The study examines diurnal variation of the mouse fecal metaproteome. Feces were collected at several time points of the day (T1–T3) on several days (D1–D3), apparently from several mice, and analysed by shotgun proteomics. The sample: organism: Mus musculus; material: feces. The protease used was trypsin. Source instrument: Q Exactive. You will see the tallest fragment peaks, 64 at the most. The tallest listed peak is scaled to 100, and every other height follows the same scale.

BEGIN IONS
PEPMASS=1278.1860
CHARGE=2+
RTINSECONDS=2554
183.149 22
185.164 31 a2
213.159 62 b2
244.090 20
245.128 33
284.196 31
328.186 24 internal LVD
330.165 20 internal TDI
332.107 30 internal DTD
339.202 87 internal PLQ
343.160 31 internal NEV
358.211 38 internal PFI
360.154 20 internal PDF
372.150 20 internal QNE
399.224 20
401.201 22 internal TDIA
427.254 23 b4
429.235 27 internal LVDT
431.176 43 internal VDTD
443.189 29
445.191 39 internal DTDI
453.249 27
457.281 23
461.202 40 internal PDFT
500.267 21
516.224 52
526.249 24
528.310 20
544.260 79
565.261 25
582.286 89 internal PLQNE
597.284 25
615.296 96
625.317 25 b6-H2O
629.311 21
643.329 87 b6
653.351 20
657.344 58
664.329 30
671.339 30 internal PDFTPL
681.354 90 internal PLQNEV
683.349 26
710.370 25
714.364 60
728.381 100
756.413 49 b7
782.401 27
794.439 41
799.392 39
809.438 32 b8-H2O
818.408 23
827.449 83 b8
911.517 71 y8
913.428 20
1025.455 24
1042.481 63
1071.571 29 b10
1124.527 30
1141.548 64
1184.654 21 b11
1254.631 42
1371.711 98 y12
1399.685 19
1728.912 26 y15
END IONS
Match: VLVDTDIAPFIPDFTPLQNEVLV [90%]
PTMs: none
Calculated mass: 2554.3571 Da
Explained intensity: 50%
Bonds covered: 8 of 22
Neutral mass: 2554.357 Da
Residues the ladder does not order: V1-L2, V3-D4, T5-D6, P9-F10, P12-T15, P16-V23